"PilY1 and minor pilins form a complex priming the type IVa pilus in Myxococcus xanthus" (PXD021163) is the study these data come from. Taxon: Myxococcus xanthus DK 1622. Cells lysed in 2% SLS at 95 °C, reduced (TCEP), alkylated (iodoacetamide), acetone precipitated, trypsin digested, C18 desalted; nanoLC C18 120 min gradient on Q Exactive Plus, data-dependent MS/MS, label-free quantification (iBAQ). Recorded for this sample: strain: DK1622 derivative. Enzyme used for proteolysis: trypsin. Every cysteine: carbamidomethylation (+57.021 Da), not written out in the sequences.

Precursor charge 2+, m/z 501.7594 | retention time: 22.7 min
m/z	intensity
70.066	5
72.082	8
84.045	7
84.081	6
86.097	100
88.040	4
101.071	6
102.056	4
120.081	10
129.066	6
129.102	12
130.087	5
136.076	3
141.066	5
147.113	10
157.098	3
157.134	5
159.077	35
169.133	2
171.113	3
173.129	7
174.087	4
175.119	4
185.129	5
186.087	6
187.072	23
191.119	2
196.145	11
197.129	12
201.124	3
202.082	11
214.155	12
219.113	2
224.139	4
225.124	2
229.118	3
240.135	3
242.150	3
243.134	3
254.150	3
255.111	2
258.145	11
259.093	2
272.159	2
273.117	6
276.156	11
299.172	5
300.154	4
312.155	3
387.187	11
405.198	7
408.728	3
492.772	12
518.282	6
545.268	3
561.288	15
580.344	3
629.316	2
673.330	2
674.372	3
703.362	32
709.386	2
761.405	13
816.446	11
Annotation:
* 86.097 = Imm-L/I
* 159.077 = a2
* 703.362 = y6
* 187.072 = b2
* 214.155 = internal QL-CO
* 129.102 = y1-H2O
* 276.156 = y2
* 387.187 = y3-H2O
* 816.446 = y7
* 258.145 = y2-H2O
* 147.113 = y1
* 84.045 = Imm-E-H2O
* 405.198 = y3
* 101.071 = Imm-Q
* 84.081 = Imm-K-NH3
* 518.282 = y4
* 186.087 = internal GQ
* 157.134 = internal AL-CO
* 299.172 = internal LGQ
* 185.129 = internal AL
* 130.087 = y1-NH3
* 88.040 = a1
* 300.154 = b3
* 102.056 = Imm-E
* 171.113 = internal LG
* 243.134 = internal LE
* 408.728 = y7++
* 242.150 = internal QL
* 272.159 = a3
* 225.124 = internal LE-H2O
* 259.093 = internal EE
* 629.316 = y5-NH3
Proposed sequence: DALGQLEEK
ID confidence: 0.99
Close rivals: nothing close
Modified residues: none
Chemical formula: C42H71N11O17
Precursor error: +1.3 ppm
Bond coverage: 6 of 8
Source protein: Tetratricopeptide repeat protein (MXAN_5319, Q1D1K3)
Organism: Myxococcus xanthus